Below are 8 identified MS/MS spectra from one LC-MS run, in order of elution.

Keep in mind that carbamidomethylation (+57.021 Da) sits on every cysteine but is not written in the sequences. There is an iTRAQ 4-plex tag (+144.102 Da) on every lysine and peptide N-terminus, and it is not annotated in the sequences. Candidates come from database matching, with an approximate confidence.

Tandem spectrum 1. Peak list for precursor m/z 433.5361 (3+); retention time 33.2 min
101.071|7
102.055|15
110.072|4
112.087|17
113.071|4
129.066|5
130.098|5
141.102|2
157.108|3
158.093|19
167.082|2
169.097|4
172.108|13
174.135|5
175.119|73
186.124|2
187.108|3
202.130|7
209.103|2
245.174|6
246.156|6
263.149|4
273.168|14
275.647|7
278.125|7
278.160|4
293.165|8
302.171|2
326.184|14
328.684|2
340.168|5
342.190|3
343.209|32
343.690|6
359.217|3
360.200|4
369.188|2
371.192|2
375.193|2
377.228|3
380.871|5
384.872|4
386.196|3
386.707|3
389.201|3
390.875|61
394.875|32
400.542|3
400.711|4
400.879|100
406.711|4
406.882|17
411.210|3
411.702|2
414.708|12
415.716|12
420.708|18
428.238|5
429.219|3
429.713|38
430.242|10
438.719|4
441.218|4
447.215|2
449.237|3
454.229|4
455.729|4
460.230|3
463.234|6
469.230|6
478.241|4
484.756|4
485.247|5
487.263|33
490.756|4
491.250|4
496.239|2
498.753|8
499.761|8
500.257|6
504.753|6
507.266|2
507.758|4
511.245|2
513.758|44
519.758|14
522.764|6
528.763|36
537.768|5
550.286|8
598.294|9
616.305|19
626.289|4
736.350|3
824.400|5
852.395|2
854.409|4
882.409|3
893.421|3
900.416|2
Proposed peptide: GASS[+79.9663]REGSPAR
Conf.: 95%
Other possibilities: none close
Chemical formula: C45[13C]3H84N18[15N]O21P | Calculated monoisotopic mass: 1297.5898 Da | Protein's organism: Mus musculus | Measured neutral mass: 1297.586 Da
Fragment ions: 175.12 (y1), 246.16 (y2), 343.21 (y3), 172.11 (y3^2+), 430.24 (y4), 487.26 (y5), 616.31 (y6), 386.71 (y7^2+), 202.13 (b1), 273.17 (b2), 360.20 (b3), 157.11 (y1-18), 158.09 (y1-17), 326.18 (y3-17), 598.29 (y6-18), 500.26 (y10-98^2+), 342.19 (b3-18), 429.22 (b4-98), 293.17 (b5-98^2+), 386.20 (b7-98^2+), 429.71 (b8-98^2+), 478.24 (b9-98^2+), 513.76 (b10-98^2+), 174.14 (a1), 245.17 (a2), 400.88 (precursor-98^3+), 141.10 (int PA-28), 169.10 (int PA), 102.06 (immonium E), 112.09 (immonium R-17)

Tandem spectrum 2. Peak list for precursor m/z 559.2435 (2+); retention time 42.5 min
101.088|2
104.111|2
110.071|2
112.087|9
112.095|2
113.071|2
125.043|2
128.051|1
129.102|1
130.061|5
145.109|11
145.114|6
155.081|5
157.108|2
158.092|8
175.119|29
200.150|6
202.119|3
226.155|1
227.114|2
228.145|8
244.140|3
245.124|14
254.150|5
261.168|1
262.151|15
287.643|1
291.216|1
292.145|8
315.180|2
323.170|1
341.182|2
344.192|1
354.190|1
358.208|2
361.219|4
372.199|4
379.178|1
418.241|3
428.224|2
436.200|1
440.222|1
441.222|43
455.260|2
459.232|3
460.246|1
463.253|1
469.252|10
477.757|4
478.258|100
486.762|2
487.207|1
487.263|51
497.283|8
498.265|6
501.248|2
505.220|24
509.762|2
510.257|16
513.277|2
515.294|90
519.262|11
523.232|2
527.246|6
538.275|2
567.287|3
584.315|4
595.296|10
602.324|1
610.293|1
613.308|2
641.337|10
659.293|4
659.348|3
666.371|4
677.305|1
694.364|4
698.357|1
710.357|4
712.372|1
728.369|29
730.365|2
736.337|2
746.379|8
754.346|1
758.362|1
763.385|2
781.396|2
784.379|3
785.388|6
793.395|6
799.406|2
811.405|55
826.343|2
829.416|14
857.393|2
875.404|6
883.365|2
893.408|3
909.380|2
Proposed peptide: M[+15.9949]SGS[+79.9663]PGVSR
Conf.: 98%
Other possibilities: none close
Chemical formula: C38[13C]3H73N13[15N]O18PS | Calculated monoisotopic mass: 1116.4757 Da | Protein's organism: Mus musculus | Measured neutral mass: 1116.472 Da
Fragment ions: 175.12 (y1), 262.15 (y2), 361.22 (y3), 418.24 (y4), 515.29 (y5), 826.34 (y8), 292.15 (b1), 379.18 (b2), 436.20 (b3), 157.11 (y1-18), 158.09 (y1-17), 244.14 (y2-18), 245.12 (y2-17), 344.19 (y3-17), 497.28 (y5-18), 498.27 (y5-17), 584.32 (y6-98), 641.34 (y7-98), 728.37 (y8-98), 315.18 (b2-64), 372.20 (b3-64), 505.22 (b4-98), 659.29 (b6-98), 758.36 (b7-98), 510.26 (precursor-98^2+), 527.25 (precursor-64^2+), 254.15 (int PGV), 341.18 (int PGVS), 112.09 (immonium R-17), 145.11 (cleaved tag)

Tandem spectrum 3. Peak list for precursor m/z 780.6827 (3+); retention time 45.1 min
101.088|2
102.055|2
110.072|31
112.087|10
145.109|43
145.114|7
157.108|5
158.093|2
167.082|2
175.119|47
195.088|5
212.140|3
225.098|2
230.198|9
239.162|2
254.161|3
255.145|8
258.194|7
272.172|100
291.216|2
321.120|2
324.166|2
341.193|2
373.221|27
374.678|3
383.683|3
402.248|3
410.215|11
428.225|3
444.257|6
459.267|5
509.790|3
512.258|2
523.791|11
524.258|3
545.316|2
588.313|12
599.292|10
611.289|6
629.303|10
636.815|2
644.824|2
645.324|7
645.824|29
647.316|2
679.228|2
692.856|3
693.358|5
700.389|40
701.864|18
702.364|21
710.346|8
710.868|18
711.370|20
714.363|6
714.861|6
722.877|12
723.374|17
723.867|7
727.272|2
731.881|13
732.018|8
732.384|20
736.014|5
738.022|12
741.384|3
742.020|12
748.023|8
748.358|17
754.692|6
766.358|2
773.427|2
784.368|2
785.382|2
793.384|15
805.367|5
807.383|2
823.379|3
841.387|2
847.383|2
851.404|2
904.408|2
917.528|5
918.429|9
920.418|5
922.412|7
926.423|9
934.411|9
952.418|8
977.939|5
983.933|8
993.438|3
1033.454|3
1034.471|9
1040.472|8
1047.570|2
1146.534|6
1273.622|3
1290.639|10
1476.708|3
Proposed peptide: IDASKNEEDEGHSNSS[+79.9663]PR
Conf.: 95%
Other possibilities: none close
Chemical formula: C85[13C]6H147N28[15N]2O40P | Calculated monoisotopic mass: 2339.0270 Da | Protein's organism: Mus musculus | Measured neutral mass: 2339.026 Da
Fragment ions: 175.12 (y1), 272.17 (y2), 727.27 (y6), 258.19 (b1), 373.22 (b2), 444.26 (b3), 402.25 (b5^2+), 917.53 (b6), 459.27 (b6^2+), 523.79 (b7^2+), 588.31 (b8^2+), 1290.64 (b9), 645.82 (b9^2+), 710.35 (b10^2+), 1476.71 (b11), 807.38 (b12^2+), 157.11 (y1-18), 158.09 (y1-17), 254.16 (y2-18), 255.15 (y2-17), 341.19 (y3-98), 428.23 (y4-98), 629.30 (y6-98), 766.36 (y7-98), 383.68 (y7-98^2+), 823.38 (y8-98), 952.42 (y9-98), 1273.62 (b9-17), 636.82 (b9-18^2+), 1034.47 (b17-98^2+), 230.20 (a1), 748.02 (precursor-98^3+), 195.09 (int GH), 225.10 (int HS), 545.32 (int ASKN), 102.06 (immonium E), 110.07 (immonium H), 112.09 (immonium R-17), 145.11 (cleaved tag), 748.36 (precursor-98^3+ 13C)

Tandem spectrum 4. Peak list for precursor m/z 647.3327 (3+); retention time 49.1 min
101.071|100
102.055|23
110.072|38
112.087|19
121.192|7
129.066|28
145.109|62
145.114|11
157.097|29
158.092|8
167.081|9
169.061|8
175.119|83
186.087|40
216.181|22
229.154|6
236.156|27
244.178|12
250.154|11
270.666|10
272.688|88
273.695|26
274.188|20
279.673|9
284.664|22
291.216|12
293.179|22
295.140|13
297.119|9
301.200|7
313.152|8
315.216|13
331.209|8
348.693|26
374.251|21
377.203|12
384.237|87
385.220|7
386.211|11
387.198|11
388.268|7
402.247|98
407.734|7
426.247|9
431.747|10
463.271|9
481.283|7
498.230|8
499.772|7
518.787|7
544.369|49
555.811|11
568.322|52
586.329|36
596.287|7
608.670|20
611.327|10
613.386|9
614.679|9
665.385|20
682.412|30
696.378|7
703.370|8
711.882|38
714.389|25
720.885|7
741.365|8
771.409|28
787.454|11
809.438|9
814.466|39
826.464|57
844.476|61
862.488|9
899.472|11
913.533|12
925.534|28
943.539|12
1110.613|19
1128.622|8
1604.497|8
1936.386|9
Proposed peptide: VASPSQGQVGSSS[+79.9663]PKR
Conf.: 95%
Other possibilities: none close
Chemical formula: C72[13C]6H135N24[15N]2O29P | Calculated monoisotopic mass: 1938.9768 Da | Protein's organism: Mus musculus | Measured neutral mass: 1938.976 Da
Fragment ions: 175.12 (y1), 544.37 (y3), 272.69 (y3^2+), 244.18 (b1), 315.22 (b2), 402.25 (b3), 586.33 (b5), 714.39 (b6), 771.41 (b7), 899.47 (b8), 158.09 (y1-17), 613.39 (y4-98), 787.45 (y6-98), 844.48 (y7-98), 943.54 (y8-98), 1128.62 (y10-98), 720.89 (y13-98^2+), 384.24 (b3-18), 568.32 (b5-18), 696.38 (b6-18), 216.18 (a1), 374.25 (a3), 614.68 (precursor-98^3+), 157.10 (int VG), 186.09 (int QG), 295.14 (int PSQ-18), 313.15 (int PSQ), 498.23 (int PSQGQ), 101.07 (immonium Q), 112.09 (immonium R-17), 145.11 (cleaved tag)

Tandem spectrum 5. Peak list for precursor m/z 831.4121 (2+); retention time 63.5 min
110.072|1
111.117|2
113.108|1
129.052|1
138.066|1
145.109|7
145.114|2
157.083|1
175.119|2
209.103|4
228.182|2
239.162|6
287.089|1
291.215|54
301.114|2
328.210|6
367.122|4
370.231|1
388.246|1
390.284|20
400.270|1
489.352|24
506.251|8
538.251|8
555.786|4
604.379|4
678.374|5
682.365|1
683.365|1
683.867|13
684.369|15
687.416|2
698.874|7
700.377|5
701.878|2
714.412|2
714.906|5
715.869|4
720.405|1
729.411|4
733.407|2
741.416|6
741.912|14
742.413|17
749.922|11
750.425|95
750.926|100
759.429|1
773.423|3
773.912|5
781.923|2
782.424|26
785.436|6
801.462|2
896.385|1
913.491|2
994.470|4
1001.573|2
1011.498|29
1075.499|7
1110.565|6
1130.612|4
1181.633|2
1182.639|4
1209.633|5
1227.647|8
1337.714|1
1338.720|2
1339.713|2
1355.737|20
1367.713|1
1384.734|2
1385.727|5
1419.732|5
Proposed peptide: SRES[+79.9663]LNM[+15.9949]DVVK
Conf.: 90%
Other possibilities: S[+79.9663]RESLNM[+15.9949]DVVK, probability 10%
Chemical formula: C60[13C]6H117N18[15N]2O25PS | Calculated monoisotopic mass: 1660.8099 Da | Protein's organism: Mus musculus | Measured neutral mass: 1660.810 Da
Fragment ions (first sequence): 291.22 (y1), 390.28 (y2), 489.35 (y3), 604.38 (y4), 388.25 (b2), 687.42 (y5-64), 733.41 (y5-18), 801.46 (y6-64), 370.23 (b2-18), 1075.50 (b8-98), 538.25 (b8-98^2+), 782.42 (precursor-98^2+), 145.11 (cleaved tag)

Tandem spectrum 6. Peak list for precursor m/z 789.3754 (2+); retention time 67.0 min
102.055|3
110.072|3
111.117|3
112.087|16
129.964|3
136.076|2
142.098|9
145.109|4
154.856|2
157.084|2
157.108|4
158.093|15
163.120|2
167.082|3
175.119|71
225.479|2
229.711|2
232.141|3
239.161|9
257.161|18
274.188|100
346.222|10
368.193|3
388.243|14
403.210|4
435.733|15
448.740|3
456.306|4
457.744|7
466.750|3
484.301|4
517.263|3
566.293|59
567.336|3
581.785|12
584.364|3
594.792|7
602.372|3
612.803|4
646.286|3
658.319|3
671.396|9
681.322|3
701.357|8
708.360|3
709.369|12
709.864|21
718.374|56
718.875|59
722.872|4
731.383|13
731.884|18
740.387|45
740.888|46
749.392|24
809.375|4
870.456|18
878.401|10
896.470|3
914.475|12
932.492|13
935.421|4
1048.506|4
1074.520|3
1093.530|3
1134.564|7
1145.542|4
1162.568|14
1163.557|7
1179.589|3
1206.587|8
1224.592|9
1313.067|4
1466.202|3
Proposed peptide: SRLTS[+79.9663]QDYEVR
Conf.: 98%
Other possibilities: none close
Chemical formula: C60[13C]3H105N19[15N]O25P | Calculated monoisotopic mass: 1576.7368 Da | Protein's organism: Mus musculus | Measured neutral mass: 1576.736 Da
Fragment ions: 175.12 (y1), 274.19 (y2), 566.29 (y4), 681.32 (y5), 809.38 (y6), 232.14 (b1), 388.24 (b2), 602.37 (b4), 157.11 (y1-18), 158.09 (y1-17), 257.16 (y2-17), 878.40 (y7-98), 484.30 (b3-17), 584.36 (b4-18), 671.40 (b5-98), 914.48 (b7-98), 457.74 (b7-98^2+), 1206.59 (b9-98), 740.39 (precursor-98^2+), 102.06 (immonium E), 112.09 (immonium R-17), 136.08 (immonium Y), 145.11 (cleaved tag), 740.89 (precursor-98^2+ 13C)

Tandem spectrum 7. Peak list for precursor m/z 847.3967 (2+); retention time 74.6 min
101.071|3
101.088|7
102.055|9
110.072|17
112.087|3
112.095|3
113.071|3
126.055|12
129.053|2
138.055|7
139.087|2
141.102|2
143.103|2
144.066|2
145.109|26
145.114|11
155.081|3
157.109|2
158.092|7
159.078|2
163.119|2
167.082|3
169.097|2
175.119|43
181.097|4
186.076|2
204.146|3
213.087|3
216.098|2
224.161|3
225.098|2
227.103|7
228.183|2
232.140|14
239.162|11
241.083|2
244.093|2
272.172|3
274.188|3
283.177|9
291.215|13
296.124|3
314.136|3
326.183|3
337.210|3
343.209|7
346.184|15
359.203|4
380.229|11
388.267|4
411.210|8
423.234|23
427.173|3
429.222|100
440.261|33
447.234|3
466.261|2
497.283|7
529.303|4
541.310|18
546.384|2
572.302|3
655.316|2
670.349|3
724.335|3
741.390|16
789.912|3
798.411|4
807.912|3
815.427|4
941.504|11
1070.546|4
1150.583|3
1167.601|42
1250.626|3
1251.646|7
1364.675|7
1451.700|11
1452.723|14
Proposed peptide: SNT[+79.9663]PESIAETPPAR
Conf.: 99%
Other possibilities: none close
Chemical formula: C65[13C]3H113N19[15N]O28P | Calculated monoisotopic mass: 1692.7842 Da | Protein's organism: Mus musculus | Measured neutral mass: 1692.779 Da
Fragment ions: 175.12 (y1), 343.21 (y3), 440.26 (y4), 541.31 (y5), 670.35 (y6), 741.39 (y7), 941.50 (y9), 1070.55 (y10), 1167.60 (y11), 232.14 (b1), 346.18 (b2), 157.11 (y1-18), 158.09 (y1-17), 326.18 (y3-17), 423.23 (y4-17), 1150.58 (y11-17), 1250.63 (y12-98), 1364.68 (y13-98), 429.22 (b3-98), 655.32 (b5-98), 204.15 (a1), 798.41 (precursor-98^2+), 141.10 (int PA-28), 169.10 (int PA), 227.10 (int PE), 296.12 (int PES-18), 314.14 (int PES), 102.06 (immonium E), 112.09 (immonium R-17), 145.11 (cleaved tag)

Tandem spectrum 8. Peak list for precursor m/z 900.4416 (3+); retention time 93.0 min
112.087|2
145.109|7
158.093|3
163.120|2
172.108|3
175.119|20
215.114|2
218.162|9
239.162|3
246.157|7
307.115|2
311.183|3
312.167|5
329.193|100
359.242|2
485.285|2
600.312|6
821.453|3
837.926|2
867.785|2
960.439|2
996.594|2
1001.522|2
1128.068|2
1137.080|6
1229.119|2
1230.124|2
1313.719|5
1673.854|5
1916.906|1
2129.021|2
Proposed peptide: TLGS[+79.9663]DSTGDTSEKELLRPDPGR
Conf.: 90%
Other possibilities: none close
Chemical formula: C103[13C]6H184N31[15N]2O44P | Calculated monoisotopic mass: 2698.3055 Da | Protein's organism: Mus musculus | Measured neutral mass: 2698.303 Da
Fragment ions: 175.12 (y1), 329.19 (y3), 821.45 (y13^2+), 1001.52 (y17^2+), 246.16 (b1), 359.24 (b2), 158.09 (y1-17), 215.11 (y2-17), 311.18 (y3-18), 312.17 (y3-17), 485.29 (b4-98), 600.31 (b5-98), 960.44 (b9-98), 1137.08 (b19-98^2+), 218.16 (a1), 867.79 (precursor-98^3+), 112.09 (immonium R-17), 145.11 (cleaved tag)

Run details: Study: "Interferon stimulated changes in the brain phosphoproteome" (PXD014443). The specimen is from Mus musculus. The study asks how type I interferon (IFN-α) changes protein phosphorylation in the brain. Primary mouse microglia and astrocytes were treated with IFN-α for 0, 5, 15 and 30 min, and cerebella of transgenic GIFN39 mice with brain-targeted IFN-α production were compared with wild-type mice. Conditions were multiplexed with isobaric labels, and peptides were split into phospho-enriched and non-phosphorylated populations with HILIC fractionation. Experimental condition: material: primary astrocytes; extract: singly phosphorylated peptides; fraction: 2. The peptides come from proteins digested with trypsin. Acquisition instrument: Q Exactive.